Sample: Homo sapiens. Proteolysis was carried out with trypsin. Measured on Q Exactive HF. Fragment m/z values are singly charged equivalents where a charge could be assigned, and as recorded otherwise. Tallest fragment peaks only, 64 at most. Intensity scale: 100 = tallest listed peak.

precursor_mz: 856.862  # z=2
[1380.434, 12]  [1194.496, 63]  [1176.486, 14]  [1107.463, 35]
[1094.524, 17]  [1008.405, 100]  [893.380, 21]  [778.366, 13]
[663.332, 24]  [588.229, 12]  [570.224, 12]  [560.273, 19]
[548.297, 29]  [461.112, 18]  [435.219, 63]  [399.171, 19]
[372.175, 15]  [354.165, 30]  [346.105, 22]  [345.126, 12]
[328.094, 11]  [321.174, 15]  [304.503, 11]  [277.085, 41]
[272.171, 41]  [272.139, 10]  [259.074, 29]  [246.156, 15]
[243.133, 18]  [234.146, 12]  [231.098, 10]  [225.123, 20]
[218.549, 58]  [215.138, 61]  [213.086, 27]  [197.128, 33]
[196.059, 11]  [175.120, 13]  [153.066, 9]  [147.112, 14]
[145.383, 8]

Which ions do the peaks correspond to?
147.112 is y1+, 234.146 is y2+, 321.174 is y3+, 435.219 is y4+, 548.297 is y5+, 663.332 is y6+, 778.366 is y7+, 893.380 is y8+, 1008.405 is y9+, 1107.463 is y10+, 1194.496 is y11+, 243.133 is b2+, 372.175 is b3+, 1176.486 is y11-H2O+, 225.123 is b2-H2O+, 354.165 is b3-H2O+, 588.229 is b5-H2O+, 215.138 is a2+, 259.074 is internal EM[+15.9949]-H2O, 277.085 is internal EM[+15.9949], 461.112 is internal DDDD

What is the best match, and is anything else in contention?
{"EIEM[+15.9949]SVDDDDINSSK": 0.99}

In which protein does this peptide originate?
Anillin (ANLN, Q9NQW6), residues 549 to 563.

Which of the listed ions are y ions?
y1, y2, y3, y4, y5, y6, y7, y8, y9, y10 and y11.

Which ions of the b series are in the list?
b2 and b3.